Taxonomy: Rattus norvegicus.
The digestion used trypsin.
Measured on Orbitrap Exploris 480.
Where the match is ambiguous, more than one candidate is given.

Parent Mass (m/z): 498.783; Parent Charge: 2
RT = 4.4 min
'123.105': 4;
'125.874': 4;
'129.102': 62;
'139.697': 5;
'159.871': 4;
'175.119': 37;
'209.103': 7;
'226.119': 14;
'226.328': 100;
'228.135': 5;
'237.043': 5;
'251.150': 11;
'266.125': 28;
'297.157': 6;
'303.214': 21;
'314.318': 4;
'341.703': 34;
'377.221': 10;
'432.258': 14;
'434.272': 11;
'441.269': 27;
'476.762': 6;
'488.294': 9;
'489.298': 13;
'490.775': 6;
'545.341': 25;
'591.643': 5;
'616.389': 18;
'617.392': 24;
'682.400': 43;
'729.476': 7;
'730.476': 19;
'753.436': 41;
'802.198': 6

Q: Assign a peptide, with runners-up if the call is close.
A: KGEHLGLSR
How sure: confident, 99%

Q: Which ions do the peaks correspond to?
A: y1 = 175.119, b3-H2O = 297.157, y6++ = 341.703, y4 = 432.258, y5 = 545.341, y6 = 682.400

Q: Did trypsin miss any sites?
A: Yes, 1: after K1.

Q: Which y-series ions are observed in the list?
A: y1, y4, y5 and y6.

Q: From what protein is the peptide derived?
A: Protein ZNF365 (Znf365, Q5PQS2), residues 380 to 388; the same sequence is also encoded elsewhere (other genes: 1).

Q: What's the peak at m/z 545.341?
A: m/z 545.341 is due to y5, that is, the last 5 residues (LGLSR), charge 1+.